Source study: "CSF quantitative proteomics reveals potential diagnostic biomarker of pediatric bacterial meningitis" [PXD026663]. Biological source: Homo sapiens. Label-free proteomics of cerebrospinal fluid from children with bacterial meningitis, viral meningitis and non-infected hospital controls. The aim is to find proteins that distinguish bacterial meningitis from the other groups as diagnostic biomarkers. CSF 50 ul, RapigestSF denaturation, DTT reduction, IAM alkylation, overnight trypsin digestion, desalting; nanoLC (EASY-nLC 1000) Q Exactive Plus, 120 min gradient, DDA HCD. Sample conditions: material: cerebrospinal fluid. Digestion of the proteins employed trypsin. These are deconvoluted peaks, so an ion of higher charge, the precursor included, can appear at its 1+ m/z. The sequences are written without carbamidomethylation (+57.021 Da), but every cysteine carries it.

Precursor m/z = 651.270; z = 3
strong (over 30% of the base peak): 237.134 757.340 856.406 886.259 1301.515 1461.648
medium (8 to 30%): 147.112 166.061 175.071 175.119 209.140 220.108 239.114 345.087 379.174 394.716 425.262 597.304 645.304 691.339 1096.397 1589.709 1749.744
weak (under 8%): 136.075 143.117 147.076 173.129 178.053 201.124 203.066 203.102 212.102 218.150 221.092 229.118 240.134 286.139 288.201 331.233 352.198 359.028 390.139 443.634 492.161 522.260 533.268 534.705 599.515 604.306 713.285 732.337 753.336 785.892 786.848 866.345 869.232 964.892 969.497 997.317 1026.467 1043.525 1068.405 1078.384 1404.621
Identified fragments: {"175.119": "y1", "288.201": "y2", "425.262": "y3", "597.304": "y5", "757.340": "y6", "379.174": "y6^2", "856.406": "y7", "969.497": "y8", "1404.621": "y13", "1461.648": "y14", "1589.709": "y15", "1749.744": "y16", "203.066": "b2", "886.259": "b9", "1096.397": "b11", "786.848": "y15-NH3^2", "345.087": "b3-H2O", "869.232": "b9-NH3", "1078.384": "b11-H2O", "175.071": "a2", "1068.405": "a11", "212.102": "int(GGP)"}
First choice: DSCQGDSGGPLVCGDHLR, carrying a sodium ion in place of a proton (+21.982 Da) at an undetermined site (prob. 90%)
Protein's organism: Homo sapiens